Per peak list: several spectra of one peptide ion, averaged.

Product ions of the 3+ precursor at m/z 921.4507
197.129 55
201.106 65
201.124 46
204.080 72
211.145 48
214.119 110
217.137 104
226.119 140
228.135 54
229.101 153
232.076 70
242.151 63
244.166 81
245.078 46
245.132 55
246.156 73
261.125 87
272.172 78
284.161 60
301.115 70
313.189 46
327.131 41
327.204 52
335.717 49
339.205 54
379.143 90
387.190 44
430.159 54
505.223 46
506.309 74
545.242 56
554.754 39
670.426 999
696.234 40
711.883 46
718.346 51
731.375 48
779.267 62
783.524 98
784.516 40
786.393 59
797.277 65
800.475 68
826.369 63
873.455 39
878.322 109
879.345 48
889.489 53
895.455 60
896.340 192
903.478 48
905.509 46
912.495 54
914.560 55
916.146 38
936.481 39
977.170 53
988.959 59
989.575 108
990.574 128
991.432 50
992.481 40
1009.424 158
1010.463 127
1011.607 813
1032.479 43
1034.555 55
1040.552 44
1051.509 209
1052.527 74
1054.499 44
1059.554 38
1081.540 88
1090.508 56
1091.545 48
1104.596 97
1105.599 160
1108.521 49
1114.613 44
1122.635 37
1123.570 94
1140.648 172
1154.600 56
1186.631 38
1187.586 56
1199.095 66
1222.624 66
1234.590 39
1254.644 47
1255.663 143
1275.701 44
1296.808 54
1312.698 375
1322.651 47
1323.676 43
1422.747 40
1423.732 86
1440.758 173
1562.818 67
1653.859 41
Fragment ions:
ion	m/z
int(PM-28)	201.106
int(TV)	201.124
a2	204.080
int(IP)	211.145
int(MI-28)	217.137
int(VQ)	228.135
int(PM)	229.101
b2	232.076
int(DE)	245.078
int(MI)	245.132
int(QGD)	301.115
y6-17^2+	327.204
y6^2+	335.717
b3	379.143
int(QGDE)	430.159
y9^2+	506.309
y6	670.426
b6	696.234
y13-18^2+	711.883
b7-18	779.267
y7	783.524
y7 iso1	784.516
b7	797.277
b8-18	878.322
b8	896.340
y8	914.560
b9-18	991.432
b9	1009.424
y9	1011.607
b10-18	1090.508
b10	1108.521
y10-18	1122.635
y10	1140.648
y11	1255.663
y12	1312.698
y13-18	1422.747
y13-17	1423.732
y13	1440.758
Top hit: C[Carbamidomethyl]AFSDDTVIVN[Deamidated]VQGDEPMIPATIIR, very high
Theoretical neutral mass: 2761.3303 Da | Intensity explained: 55% | Bonds covered: 15 of 24 | Species: Escherichia coli | Stretches of unproven order: C1-A2, S4-D6, N11-V12, P20-R25

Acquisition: Sample source (organism): Escherichia coli. Fragmented using HCD.